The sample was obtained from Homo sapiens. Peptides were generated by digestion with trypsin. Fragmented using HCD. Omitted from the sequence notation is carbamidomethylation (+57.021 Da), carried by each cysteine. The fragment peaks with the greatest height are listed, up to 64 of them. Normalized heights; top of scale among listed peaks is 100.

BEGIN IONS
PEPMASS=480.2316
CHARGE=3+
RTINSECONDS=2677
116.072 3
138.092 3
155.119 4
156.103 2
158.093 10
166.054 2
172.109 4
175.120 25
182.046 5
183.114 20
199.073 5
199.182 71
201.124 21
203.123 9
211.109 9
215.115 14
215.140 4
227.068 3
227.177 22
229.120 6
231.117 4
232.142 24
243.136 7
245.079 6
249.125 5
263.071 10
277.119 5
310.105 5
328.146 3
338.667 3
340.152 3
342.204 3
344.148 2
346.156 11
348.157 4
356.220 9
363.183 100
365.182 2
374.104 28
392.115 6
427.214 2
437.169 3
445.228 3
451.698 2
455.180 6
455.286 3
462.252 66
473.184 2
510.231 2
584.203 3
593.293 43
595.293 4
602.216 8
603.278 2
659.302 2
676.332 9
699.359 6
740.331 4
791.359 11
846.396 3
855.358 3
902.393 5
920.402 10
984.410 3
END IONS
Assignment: LIEVEDM[+15.9949]MVMGR
Estimated confidence: 99%
Elemental formula: C59H103N15O20S3; Calculated mass: 1437.6666 Da; Precursor error: +4.4 ppm; Explained intensity: 82%; Precursor neutral mass: 1437.673 Da
Annotated peaks: 158.093 [y1-17] | 175.120 [y1] | 199.182 [a2] | 201.124 [internal EV-28] | 203.123 [internal MV-28] | 211.109 [internal EV-18] | 215.115 [y2-17] | 215.140 [internal IE-28] | 227.068 [internal ED-18] | 227.177 [b2] | 229.120 [internal EV] | 231.117 [internal MV] | 232.142 [y2] | 243.136 [internal IE] | 245.079 [internal ED] | 263.071 [internal DM[+15.9949]] | 342.204 [internal IEV] | 344.148 [internal VED] | 346.156 [y3-17] | 356.220 [b3] | 363.183 [y3] | 374.104 [internal EDM[+15.9949]-18] | 392.115 [internal EDM[+15.9949]] | 445.228 [y4-17] | 455.286 [b4] | 462.252 [y4] | 593.293 [y5] | 676.332 [y6-64] | 699.359 [b6] | 740.331 [y6] | 791.359 [y7-64] | 846.396 [b7] | 855.358 [y7] | 920.402 [y8-64]